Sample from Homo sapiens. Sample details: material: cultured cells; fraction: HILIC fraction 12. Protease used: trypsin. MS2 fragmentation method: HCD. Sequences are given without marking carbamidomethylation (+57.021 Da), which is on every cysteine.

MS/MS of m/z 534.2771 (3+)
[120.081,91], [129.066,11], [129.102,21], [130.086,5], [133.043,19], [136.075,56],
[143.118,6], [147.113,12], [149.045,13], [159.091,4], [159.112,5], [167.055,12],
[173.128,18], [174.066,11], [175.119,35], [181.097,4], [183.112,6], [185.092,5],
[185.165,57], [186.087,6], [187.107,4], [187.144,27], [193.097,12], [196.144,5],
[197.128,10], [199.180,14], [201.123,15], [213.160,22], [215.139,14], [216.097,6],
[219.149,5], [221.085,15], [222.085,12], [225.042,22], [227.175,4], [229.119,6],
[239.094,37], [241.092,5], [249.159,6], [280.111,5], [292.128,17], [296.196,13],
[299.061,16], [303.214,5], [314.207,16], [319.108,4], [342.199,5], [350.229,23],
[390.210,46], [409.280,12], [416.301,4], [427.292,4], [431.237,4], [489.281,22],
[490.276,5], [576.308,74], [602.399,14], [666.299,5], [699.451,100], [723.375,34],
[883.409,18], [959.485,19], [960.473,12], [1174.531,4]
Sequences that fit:
  VITLYQCFSVSQR (prob. 0.99)
Modified residues: only the fixed ones; Formula: C71H113N19O21S; Calculated monoisotopic mass: 1599.8079 Da; Error: +1.0 ppm; Bonds covered: 9 of 12; Source protein: Insulin receptor substrate 4 (IRS4, O14654); Protein positions: 147-159; Protein's organism: Homo sapiens; Precursor neutral mass: 1599.809 Da
Marked peaks:
F immonium: 120.08
C(cam) immonium: 133.04
Y immonium: 136.08
internal SV-CO: 159.11
y1: 175.12
a2: 185.17
internal SV: 187.11
internal IT-CO: 187.14
internal IT-H2O: 197.13
b2: 213.16
internal IT: 215.14
internal SQ: 216.10
internal YQ: 292.13
b3-H2O: 296.20
b3: 314.21
y3: 390.21
b4-H2O: 409.28
b4: 427.29
y4: 489.28
y5: 576.31
y6: 723.38
y7: 883.41
y9: 1174.53